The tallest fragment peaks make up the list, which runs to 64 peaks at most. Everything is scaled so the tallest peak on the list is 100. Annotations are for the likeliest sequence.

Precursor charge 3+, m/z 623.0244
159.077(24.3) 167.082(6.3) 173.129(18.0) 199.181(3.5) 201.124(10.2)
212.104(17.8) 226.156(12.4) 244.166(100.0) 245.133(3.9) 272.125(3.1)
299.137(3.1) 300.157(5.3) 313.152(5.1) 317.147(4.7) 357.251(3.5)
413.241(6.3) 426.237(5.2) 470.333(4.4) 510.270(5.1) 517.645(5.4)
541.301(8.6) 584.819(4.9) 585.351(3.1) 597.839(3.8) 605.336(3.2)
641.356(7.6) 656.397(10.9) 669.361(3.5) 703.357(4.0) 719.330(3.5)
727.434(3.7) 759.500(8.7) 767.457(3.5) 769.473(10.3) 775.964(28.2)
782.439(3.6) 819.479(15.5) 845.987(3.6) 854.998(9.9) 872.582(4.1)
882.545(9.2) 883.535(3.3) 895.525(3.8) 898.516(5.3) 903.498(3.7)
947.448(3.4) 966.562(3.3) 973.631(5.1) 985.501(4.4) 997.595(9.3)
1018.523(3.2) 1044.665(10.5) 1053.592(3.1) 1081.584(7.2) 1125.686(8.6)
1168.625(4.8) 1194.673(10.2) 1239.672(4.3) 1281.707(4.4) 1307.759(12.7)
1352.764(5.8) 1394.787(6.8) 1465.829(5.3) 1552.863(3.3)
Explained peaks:
m/z 244.166: y2 +PK
m/z 357.251: y3 +I
m/z 470.333: y4 +L
m/z 656.397: y6 +AD
m/z 997.595: y9 +DIL
m/z 1125.686: y10 +K
m/z 727.434: y13^2 +TNL
m/z 775.964: y14^2 +P
m/z 819.479: y15^2 +S
m/z 854.998: y16^2 +A
m/z 898.516: y17^2 +S
m/z 159.077: b2 +AS
m/z 317.147: b4 +AS
m/z 985.501: b10
m/z 226.156: y2-H2O
m/z 767.457: y14-NH3^2
m/z 845.987: y16-H2O^2
m/z 212.104: b3-H2O
m/z 299.137: b4-H2O
m/z 300.157: int(LAD)
m/z 313.152: int(PTN)
m/z 413.241: int(DILA)
m/z 426.237: int(PTNL)
m/z 669.361: int(PTNLKD)
Matches: {"ASASPTNLKDILADLIPK": "99%"}
Mods: none
Mass error: +2.8 ppm
Bonds covered: 12 of 17
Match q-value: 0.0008
Taxon: Zalophus californianus
Specificity: one end was not made by the enzyme

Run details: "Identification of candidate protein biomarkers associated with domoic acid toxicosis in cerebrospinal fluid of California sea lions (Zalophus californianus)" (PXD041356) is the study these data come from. Material from Zalophus californianus was analysed. Conditions of this sample: material: cerebrospinal fluid; setting: stranded animals in rehabilitation, collected post-mortem. Peptides were generated by digestion with trypsin. The instrument in this experiment was Orbitrap Fusion Lumos.